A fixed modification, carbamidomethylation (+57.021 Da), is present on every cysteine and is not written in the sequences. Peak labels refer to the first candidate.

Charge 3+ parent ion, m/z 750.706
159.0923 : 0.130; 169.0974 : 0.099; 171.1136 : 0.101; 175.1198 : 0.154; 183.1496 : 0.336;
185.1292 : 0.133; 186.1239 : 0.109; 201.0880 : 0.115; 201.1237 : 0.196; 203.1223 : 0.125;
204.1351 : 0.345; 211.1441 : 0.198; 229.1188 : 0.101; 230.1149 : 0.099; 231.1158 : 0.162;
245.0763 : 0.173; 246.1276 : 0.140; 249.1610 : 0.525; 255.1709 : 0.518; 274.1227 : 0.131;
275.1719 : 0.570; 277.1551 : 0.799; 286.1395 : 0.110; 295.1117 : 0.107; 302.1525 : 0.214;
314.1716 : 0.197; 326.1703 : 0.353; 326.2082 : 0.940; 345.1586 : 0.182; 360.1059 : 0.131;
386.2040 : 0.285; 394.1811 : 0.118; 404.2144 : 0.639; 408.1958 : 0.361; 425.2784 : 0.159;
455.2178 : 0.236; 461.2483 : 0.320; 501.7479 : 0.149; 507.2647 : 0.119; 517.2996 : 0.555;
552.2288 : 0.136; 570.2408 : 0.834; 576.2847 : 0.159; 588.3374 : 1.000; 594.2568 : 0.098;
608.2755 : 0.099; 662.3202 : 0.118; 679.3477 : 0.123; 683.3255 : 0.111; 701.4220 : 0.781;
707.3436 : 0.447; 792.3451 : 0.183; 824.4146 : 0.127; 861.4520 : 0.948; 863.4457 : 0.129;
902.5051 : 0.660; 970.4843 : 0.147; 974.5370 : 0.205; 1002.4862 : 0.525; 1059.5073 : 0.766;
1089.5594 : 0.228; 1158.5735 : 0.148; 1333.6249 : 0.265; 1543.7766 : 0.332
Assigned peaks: 171.1136 int. VA, 183.1496 int. PL-28, 185.1292 int. LA, 186.1239 y2-18, 201.0880 int. AE, 201.1237 int. LD-28, 203.1223 int. MV-28, 204.1351 y2, 211.1441 int. PL, 229.1188 int. LD, 231.1158 int. MV, 245.0763 int. DE, 246.1276 int. LC-28, 249.1610 a2, 274.1227 int. LC, 275.1719 y3, 277.1551 b2, 295.1117 int. YM, 302.1525 int. MVA, 314.1716 int. AIE, 326.1703 int. PLD, 345.1586 int. CLA, 360.1059 int. DED, 386.2040 y4-18, 394.1811 int. YMV, 404.2144 y4, 408.1958 b3, 455.2178 int. EPLD, 507.2647 b4, 517.2996 y5, 570.2408 int. PLDED, 588.3374 y6, 679.3477 a6, 683.3255 int. PLDEDL, 701.4220 y7, 707.3436 b6, 861.4520 y8, 974.5370 y9, 1089.5594 y10, 1333.6249 y12, 1543.7766 y14
Best match: LYMVAEPLDEDLCLAIEAGK (prob. 99%)
Formula: C99H160N22O33S2
Calculated monoisotopic mass: 2249.0960 Da
Matched intensity: 69%
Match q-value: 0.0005
Source protein: Elongation factor 2 (SMACR_00852, A0A8S9A7J5)
Position in protein: 587-606
Precursor neutral mass: 2249.096 Da

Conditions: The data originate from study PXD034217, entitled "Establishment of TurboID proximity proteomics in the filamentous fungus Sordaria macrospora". The sample derives from Sordaria macrospora. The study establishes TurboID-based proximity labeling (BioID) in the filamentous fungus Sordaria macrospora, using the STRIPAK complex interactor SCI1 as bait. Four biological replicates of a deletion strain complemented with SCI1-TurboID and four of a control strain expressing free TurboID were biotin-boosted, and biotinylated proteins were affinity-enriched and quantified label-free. Cleavage enzyme: trypsin. The instrument used was Q Exactive HF. Note that fragments of known charge are reported as if singly charged.